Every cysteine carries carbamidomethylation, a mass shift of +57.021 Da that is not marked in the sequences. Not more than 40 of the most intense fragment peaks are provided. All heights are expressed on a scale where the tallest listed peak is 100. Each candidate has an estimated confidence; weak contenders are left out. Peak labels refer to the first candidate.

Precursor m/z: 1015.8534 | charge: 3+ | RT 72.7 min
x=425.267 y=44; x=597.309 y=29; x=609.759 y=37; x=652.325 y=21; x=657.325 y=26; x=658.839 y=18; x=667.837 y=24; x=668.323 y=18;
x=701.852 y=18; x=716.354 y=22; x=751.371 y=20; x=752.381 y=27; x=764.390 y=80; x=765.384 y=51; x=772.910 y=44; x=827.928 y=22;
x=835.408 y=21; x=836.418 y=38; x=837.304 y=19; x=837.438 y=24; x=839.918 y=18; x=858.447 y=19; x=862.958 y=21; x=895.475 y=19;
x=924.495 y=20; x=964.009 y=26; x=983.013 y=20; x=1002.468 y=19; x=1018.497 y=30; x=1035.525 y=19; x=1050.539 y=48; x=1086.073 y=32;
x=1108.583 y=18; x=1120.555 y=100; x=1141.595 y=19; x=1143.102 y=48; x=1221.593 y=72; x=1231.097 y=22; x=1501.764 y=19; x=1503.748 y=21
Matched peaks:
- y6, 764.390
- y7, 835.408
- y10, 1120.555
- y11, 1221.593
- y12^2, 667.837
- y14^2, 772.910
- y18^2, 983.013
- y24^2, 1231.097
- b16, 1501.764
- b16^2, 751.371
- b24^2, 1141.595
- y12-H2O^2, 658.839
- b14-H2O^2, 657.325
Likeliest peptide: TTGLVLGSGHGTSYVAPILTGDLAPLDTYR (confidence 60%)

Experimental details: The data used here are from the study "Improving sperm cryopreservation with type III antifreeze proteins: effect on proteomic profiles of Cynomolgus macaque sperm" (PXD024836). The proteins underwent trypsin digestion. Recorded on timsTOF Pro.